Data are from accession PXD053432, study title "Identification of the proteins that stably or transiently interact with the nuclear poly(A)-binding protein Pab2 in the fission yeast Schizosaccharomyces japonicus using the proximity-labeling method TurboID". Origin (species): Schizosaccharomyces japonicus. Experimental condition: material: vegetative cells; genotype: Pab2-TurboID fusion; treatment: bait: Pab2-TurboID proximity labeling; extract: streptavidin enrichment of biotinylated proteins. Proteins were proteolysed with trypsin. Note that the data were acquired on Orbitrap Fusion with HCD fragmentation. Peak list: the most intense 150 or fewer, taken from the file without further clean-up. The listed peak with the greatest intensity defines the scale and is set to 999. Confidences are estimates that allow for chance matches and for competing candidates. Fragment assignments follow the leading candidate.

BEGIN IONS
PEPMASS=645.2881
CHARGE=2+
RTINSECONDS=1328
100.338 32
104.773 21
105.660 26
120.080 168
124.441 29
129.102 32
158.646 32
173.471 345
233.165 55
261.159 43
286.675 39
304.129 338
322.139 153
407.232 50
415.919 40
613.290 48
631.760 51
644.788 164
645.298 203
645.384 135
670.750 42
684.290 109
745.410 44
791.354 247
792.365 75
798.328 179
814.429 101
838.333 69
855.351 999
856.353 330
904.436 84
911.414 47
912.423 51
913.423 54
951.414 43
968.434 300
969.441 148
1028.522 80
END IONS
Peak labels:
* 855.351 = y8
* 304.129 = b3-H2O
* 856.353 = y8 13C
* 968.434 = y9
* 791.354 = y8-CH4SO
* 798.328 = y7
* 120.080 = F immonium
* 322.139 = b3
* 969.441 = y9 13C
* 684.290 = y6
* 904.436 = y9-CH4SO
* 792.365 = y8-CH4SO 13C
* 233.165 = internal FL-CO
* 613.290 = precursor-CH4SO^2
* 951.414 = y9-NH3
* 261.159 = internal FL
* 129.102 = y1-H2O
ID: SSFLGNSEM[Oxidation]SSK - 0.90
Mods: oxidation on M9
Formula: C52H84N14O22S
Theoretical neutral mass: 1288.5605 Da
Cleavages seen: 4 of 11
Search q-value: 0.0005
Protein: Poly(A) binding protein Nab2 (nab2, B6K495)
Position in protein: 2-13
Observed mass: 1288.562 Da
Residues the ladder does not order: S1-F3, S7-K12